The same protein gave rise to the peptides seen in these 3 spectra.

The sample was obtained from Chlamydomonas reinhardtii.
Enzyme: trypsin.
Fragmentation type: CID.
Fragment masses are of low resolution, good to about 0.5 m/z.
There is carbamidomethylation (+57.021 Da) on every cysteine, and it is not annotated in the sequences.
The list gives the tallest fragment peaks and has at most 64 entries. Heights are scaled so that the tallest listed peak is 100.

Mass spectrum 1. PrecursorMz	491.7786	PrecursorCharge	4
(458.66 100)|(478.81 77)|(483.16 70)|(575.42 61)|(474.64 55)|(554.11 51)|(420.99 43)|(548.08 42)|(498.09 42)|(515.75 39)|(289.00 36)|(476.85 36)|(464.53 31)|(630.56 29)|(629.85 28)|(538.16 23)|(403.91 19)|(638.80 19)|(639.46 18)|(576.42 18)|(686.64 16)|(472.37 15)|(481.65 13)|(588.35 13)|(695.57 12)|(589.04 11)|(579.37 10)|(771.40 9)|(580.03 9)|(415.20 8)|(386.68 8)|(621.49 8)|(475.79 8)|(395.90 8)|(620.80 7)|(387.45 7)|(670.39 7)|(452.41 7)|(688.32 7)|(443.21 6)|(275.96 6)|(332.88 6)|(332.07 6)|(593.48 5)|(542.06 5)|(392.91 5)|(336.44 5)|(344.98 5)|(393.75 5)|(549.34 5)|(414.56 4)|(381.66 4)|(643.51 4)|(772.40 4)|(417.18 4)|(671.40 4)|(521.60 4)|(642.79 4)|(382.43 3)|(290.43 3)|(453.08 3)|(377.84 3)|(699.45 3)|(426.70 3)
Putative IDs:
- RSPAHLVAELTTLTADLR [confident]
Matched peaks: 575.42 y5; 629.85 b12-H2O^2+; 538.16 b10^2+; 638.80 b12^2+; 576.42 y5 iso1; 686.64 b13-H2O^2+; 472.37 b9-H2O^2+; 481.65 b9^2+; 588.35 b11^2+; 695.57 b13^2+; 579.37 b11-H2O^2+; 771.40 y7-H2O; 670.39 y6-H2O; 688.32 y6; 549.34 b5; 772.40 y7-H2O iso1

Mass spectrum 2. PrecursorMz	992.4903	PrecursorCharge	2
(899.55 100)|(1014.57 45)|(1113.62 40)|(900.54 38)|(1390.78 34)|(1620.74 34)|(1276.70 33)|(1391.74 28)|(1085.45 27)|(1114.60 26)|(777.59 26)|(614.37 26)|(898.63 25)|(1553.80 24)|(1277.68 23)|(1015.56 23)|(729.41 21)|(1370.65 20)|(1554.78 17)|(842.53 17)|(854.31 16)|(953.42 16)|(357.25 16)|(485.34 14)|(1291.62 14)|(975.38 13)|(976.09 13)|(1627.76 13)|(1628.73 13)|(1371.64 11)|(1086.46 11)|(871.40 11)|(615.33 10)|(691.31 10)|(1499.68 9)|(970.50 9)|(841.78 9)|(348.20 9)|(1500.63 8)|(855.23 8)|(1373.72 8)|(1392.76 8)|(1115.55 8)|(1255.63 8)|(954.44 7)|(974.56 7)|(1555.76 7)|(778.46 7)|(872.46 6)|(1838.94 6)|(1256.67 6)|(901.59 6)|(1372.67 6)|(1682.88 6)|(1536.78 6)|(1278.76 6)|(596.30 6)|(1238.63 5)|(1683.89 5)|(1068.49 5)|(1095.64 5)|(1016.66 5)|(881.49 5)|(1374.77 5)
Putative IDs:
- GMLEYNYVDGLDEKPLK [confident]
Matched peaks: 899.55 y8; 1014.57 y9; 1113.62 y10; 900.54 y8 iso1; 1390.78 y12; 1276.70 y11; 1391.74 y12 iso1; 1085.45 b9; 1114.60 y10 iso1; 777.59 y13^2+; 614.37 y5; 898.63 y15^2+; 1553.80 y13; 1277.68 y11 iso1; 1015.56 y9 iso1; 729.41 y6; 1370.65 b12; 1554.78 y13 iso1; 842.53 y7; 854.31 b7-NH3; 953.42 b8-NH3; 357.25 y3; 485.34 y4; 1627.76 b14; 1628.73 b14 iso1; 1371.64 b12 iso1; 1086.46 b9 iso1; 871.40 b7; 615.33 y5 iso1; 691.31 b6-NH3; 1499.68 b13; 970.50 b8; 841.78 y14^2+; 1500.63 b13 iso1; 855.23 b7-NH3 iso1; 1373.72 y12-NH3; 1255.63 b11; 954.44 b8-NH3 iso1; 872.46 b7 iso1; 1256.67 b11 iso1; 1682.88 y14; 1536.78 y13-NH3; 596.30 y5-H2O; 1238.63 b11-NH3; 1683.89 y14 iso1; 1068.49 b9-NH3; 1095.64 y10-H2O; 881.49 y8-H2O; 1374.77 y12-NH3 iso1

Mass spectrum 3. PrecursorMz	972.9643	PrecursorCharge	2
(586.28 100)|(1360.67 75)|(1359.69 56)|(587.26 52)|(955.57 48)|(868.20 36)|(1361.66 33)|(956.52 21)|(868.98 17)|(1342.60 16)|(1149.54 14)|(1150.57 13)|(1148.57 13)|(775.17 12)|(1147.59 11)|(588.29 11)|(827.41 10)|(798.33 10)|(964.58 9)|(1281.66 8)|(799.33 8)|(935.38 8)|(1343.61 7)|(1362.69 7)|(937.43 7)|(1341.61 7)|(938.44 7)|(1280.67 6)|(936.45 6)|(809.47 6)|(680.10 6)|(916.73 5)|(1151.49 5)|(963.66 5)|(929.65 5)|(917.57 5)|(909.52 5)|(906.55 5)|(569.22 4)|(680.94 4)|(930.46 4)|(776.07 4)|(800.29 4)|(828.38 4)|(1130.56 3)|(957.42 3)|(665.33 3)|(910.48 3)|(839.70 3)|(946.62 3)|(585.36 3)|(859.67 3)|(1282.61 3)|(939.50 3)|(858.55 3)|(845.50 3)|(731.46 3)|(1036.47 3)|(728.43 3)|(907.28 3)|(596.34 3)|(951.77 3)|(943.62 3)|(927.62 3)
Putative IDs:
- LPGEGPNPFTHPDPGQER [confident]
Matched peaks: 586.28 y5; 1359.69 b13; 587.26 y5 iso1; 868.20 y16^2+; 1342.60 b13-NH3; 775.17 y14^2+; 1147.59 b11; 798.33 y7; 935.38 y8; 1343.61 b13-NH3 iso1; 1341.61 b13-H2O; 1280.67 y11; 936.45 y8 iso1; 909.52 b9; 569.22 y5-NH3; 1130.56 b11-NH3; 665.33 b7; 910.48 b9 iso1; 1036.47 y9

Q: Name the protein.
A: Copper-containing nitrite reductase (CHLRE_08g360550v5, A0A2K3DGH0).

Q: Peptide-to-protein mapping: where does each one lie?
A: LPGEGPNPFTHPDPGQER (226-243), RSPAHLVAELTTLTADLR (268-285), GMLEYNYVDGLDEKPLK (418-434).

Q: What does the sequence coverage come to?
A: Coverage by residue: 53 of 568 (9%).